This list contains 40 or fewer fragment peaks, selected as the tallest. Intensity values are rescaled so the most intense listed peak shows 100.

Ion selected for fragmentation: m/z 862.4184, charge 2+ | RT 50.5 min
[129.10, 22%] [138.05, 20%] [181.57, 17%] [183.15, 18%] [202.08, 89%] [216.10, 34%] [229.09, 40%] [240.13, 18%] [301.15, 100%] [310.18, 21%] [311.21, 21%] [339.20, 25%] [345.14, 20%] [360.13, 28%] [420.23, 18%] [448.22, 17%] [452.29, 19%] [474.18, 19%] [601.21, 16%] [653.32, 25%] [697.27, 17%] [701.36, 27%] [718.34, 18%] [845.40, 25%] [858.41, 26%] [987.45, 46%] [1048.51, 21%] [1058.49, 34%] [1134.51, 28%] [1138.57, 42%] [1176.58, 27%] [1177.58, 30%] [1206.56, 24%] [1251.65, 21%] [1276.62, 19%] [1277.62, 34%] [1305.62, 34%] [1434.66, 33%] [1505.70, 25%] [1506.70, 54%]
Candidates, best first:
#1 SNVFPRPSYQEEAVT: 99%
Monoisotopic mass: 1722.8213 Da
Precursor error: +0.5 ppm
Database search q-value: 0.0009
From protein: Tripeptidyl-peptidase 1 (TPP1, O14773)
Peptide ends: one end was not made by the enzyme
Order not fixed by the main ion series: S1-N2, P5-Q10, V14-T15
Peak annotations:
[129.10, 22%][unassigned] [138.05, 20%][unassigned] [181.57, 17%][unassigned] [183.15, 18%][unassigned] [202.08, 89%][b_2] [216.10, 34%][unassigned] [229.09, 40%][unassigned] [240.13, 18%][unassigned] [301.15, 100%][b_3] [310.18, 21%][unassigned] [311.21, 21%][unassigned] [339.20, 25%][unassigned] [345.14, 20%][unassigned] [360.13, 28%][unassigned] [420.23, 18%][a_4] [448.22, 17%][b_4] [452.29, 19%][unassigned] [474.18, 19%][unassigned] [601.21, 16%][unassigned] [653.32, 25%][b_11++] [697.27, 17%][unassigned] [701.36, 27%][unassigned] [718.34, 18%][unassigned] [845.40, 25%][unassigned] [858.41, 26%][unassigned] [987.45, 46%][unassigned] [1048.51, 21%][unassigned] [1058.49, 34%][unassigned] [1134.51, 28%][unassigned] [1138.57, 42%][unassigned] [1176.58, 27%][b_10] [1177.58, 30%][b_10 iso1] [1206.56, 24%][unassigned] [1251.65, 21%][unassigned] [1276.62, 19%][y_11] [1277.62, 34%][unassigned] [1305.62, 34%][b_11] [1434.66, 33%][b_12] [1505.70, 25%][b_13] [1506.70, 54%][unassigned]

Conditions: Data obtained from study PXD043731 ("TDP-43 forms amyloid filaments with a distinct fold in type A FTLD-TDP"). The biological material was derived from Homo sapiens. Enzymatic digestion was performed using chymotrypsin. Instrument: Orbitrap Eclipse, HCD.